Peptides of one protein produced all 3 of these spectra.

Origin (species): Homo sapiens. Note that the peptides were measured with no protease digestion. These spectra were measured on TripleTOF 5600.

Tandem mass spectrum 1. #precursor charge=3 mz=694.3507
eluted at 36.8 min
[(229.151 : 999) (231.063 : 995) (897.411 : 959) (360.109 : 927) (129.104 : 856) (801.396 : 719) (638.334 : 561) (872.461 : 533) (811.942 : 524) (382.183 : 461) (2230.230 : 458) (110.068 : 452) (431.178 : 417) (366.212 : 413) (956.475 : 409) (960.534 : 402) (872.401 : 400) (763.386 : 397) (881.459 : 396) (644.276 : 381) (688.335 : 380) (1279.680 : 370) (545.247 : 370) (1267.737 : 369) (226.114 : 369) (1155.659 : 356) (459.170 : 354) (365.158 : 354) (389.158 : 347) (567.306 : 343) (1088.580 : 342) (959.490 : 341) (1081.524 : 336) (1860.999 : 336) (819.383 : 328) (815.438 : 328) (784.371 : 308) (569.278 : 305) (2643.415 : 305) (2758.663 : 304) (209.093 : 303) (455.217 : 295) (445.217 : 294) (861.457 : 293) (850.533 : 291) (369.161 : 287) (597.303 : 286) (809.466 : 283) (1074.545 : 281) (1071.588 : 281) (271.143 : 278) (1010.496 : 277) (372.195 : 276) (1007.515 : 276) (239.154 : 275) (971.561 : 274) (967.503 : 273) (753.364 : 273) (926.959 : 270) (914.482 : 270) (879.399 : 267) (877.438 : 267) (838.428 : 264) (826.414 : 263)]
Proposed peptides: {"DDEVFKYLAKAYASNHPI": 0.99}
Fragment ions: y2 = 229.151, b2 = 231.063, b3 = 360.109, y3 = 366.212, a4 = 431.178, b4 = 459.170, y5 = 567.306, y6 = 638.334, p-H2O 3+ = 688.335, y7-NH3 = 784.371, y7 = 801.396, y14 2+ = 811.942, y15 2+ = 861.457, y8 = 872.461, b7-H2O = 879.399, b7 = 897.411, b16 2+ = 926.959, b8 = 1010.496, y10 = 1071.588, b9 = 1081.524

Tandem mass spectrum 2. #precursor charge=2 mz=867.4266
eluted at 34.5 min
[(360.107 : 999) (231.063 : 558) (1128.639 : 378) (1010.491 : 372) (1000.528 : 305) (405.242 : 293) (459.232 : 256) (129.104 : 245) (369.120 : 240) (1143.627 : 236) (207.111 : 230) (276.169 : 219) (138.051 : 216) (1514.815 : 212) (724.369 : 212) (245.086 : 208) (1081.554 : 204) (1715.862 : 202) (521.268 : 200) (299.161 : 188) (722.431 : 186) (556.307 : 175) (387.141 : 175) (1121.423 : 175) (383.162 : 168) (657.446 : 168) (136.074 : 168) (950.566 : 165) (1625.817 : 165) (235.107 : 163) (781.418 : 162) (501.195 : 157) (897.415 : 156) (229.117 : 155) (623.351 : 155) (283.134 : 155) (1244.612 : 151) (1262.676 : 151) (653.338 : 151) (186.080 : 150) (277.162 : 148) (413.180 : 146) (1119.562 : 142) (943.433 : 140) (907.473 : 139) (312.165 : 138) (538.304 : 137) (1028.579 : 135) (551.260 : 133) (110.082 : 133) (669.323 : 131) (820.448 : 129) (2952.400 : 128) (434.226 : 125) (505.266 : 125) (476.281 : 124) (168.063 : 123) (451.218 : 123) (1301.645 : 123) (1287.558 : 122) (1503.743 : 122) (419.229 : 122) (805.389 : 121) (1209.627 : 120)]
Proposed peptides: {"DDEVFKYLAKAYASN": 0.99}
Fragment ions: imm. Y = 136.074, b2 = 231.063, b3 = 360.107, y8 2+ = 419.229, internal VFKY = 538.304, y10-NH3 2+ = 556.307, y6 = 653.338, y7 = 724.369, y8-NH3 = 820.448, b7 = 897.415, y9 = 1000.528, b8 = 1010.491, b9 = 1081.554, y10 = 1128.639, b10 = 1209.627, b11-H2O = 1262.676, y13 = 1503.743, b13 = 1514.815

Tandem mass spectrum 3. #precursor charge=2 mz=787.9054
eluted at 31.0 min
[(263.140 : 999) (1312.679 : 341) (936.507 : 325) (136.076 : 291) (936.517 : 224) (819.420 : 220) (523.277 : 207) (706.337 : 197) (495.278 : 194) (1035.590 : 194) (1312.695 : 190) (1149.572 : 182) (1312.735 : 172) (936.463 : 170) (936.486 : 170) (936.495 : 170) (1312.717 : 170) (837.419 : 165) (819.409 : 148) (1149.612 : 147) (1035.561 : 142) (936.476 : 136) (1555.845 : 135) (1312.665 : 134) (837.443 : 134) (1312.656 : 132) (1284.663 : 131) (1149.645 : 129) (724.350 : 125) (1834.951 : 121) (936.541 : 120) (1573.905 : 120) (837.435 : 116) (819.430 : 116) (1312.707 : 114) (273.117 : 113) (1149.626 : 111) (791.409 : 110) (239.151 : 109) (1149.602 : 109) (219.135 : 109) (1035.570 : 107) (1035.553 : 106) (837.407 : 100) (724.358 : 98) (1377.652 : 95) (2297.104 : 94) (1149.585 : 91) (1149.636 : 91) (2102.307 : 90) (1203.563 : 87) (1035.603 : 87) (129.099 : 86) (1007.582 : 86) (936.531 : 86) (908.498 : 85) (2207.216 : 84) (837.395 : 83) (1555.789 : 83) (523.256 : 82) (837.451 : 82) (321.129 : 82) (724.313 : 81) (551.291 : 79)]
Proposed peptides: {"SANLHGGSLVVNYPF": 0.99}
Fragment ions: imm. Y = 136.076, y2 = 263.140, b3 = 273.117, b5 = 523.256, b8-H2O = 706.337, b8 = 724.350, b9-H2O = 819.409, b9 = 837.419, a10 = 908.498, b10 = 936.486, b11 = 1035.561, b12 = 1149.602, y12-H2O = 1284.663, b13 = 1312.665

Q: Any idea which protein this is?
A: Carboxypeptidase D (CPD, O75976).

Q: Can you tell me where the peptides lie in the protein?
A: DDEVFKYLAKAYASN (284-298), DDEVFKYLAKAYASNHPI (284-301), SANLHGGSLVVNYPF (667-681).

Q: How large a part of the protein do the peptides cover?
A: 33 of 1380 residues; coverage 2%.